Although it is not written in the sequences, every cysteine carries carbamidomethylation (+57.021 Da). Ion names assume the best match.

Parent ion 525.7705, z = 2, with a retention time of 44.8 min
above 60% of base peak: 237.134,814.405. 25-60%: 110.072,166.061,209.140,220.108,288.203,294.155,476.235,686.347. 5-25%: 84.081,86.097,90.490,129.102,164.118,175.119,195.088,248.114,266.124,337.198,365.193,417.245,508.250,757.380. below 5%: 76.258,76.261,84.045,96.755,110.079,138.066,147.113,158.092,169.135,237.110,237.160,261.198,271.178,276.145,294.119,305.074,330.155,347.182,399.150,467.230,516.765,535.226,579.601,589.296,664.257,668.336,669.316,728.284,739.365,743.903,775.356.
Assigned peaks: [(175.119, "y1"), (288.203, "y2"), (417.245, "y3"), (589.296, "y5"), (686.347, "y6"), (757.380, "y7"), (814.405, "y8"), (476.235, "y9^2"), (237.134, "b2"), (294.155, "b3"), (365.193, "b4"), (158.092, "y1-NH3"), (271.178, "y2-NH3"), (668.336, "y6-H2O"), (669.316, "y6-NH3"), (467.230, "y9-H2O^2"), (276.145, "b3-H2O"), (347.182, "b4-H2O"), (209.140, "a2"), (337.198, "a4"), (516.765, "p-H2O^2"), (195.088, "HG internal"), (266.124, "HGA internal"), (399.150, "PGDE internal"), (84.045, "imm(E-H2O)"), (86.097, "imm(L/I)"), (110.072, "imm(H)")]
Interpretation: VHGAPGDEIR [99%]
Elemental formula: C44H71N15O15
Calculated monoisotopic mass: 1049.5254 Da
Error: +1.0 ppm
Intensity explained: 75%
Bonds covered: 8 of 9
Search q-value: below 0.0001
From protein: Superoxide dismutase [Cu-Zn] (TRIADDRAFT_38351, B3S9R7)
Protein positions: 70-79
Order not shown by the fragments: G6-D7

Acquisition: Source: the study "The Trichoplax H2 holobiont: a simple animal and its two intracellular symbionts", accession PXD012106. Taxon: Trichoplax sp. H2. The proteins underwent trypsin digestion. Fragmentation: HCD; instrument: Q Exactive.